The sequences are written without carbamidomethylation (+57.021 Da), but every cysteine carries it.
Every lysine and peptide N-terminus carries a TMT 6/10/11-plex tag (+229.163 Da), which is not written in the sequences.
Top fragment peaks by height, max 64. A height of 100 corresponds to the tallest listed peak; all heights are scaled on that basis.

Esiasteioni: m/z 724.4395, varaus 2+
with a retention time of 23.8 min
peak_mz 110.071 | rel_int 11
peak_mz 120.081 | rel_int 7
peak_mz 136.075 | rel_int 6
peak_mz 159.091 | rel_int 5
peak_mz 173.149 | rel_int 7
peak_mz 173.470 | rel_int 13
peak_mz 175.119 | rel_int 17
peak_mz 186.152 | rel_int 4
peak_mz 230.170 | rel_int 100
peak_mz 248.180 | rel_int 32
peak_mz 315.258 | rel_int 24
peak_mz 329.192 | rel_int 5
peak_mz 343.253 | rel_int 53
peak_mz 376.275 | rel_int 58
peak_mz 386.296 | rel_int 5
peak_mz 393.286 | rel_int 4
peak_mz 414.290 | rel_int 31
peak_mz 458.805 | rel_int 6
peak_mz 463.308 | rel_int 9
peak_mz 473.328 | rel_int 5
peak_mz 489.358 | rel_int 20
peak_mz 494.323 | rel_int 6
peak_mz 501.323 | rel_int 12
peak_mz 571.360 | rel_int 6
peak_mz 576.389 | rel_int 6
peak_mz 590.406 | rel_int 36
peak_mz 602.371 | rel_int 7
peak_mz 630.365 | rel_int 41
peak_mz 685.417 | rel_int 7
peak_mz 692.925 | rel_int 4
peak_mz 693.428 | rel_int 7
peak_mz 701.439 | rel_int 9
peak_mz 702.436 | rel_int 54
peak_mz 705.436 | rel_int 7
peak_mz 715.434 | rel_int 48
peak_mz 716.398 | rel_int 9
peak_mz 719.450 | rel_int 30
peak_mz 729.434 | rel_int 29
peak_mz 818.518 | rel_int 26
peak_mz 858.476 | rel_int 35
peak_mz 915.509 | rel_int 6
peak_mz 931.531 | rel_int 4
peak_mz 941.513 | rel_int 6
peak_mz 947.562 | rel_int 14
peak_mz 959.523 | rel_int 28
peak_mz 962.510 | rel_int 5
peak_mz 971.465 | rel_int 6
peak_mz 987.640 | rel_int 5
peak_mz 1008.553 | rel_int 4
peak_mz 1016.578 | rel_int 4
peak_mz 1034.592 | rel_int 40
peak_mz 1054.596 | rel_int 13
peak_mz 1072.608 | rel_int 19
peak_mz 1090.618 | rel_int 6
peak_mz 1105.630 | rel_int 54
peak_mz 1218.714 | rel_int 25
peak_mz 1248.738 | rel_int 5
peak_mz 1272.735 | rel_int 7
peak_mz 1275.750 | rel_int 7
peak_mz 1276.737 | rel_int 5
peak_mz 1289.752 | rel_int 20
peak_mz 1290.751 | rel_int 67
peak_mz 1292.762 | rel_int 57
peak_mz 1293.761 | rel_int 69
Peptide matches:
- LASEVETLK (0.99)
Chemical formula: C59[13C]8H116N12[15N]2O20
Theoretical neutral mass: 1446.8699 Da
Bond coverage: 8 of 8
Organism: Chaetomium thermophilum
Neutral mass: 1446.864 Da
Peak labels:
230.17  whole tag
315.26  a1
343.25  b1
376.28  y1
386.30  a2
414.29  b2
473.33  a3
489.36  y2
501.32  b3
590.41  y3
602.37  a4
630.37  b4
701.44  y4-H2O
715.43  prec-H2O²⁺
719.45  y4
729.43  b5
818.52  y5
858.48  b6
931.53  a7
941.51  b7-H2O
947.56  y6
959.52  b7
1016.58  y7-H2O
1034.59  y7
1054.60  b8-H2O
1072.61  b8
1105.63  y8

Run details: Sample: Thermochaetoides thermophila. Enzymatic digestion was performed using trypsin. The spectra come from Q Exactive Plus, and fragmentation was by HCD.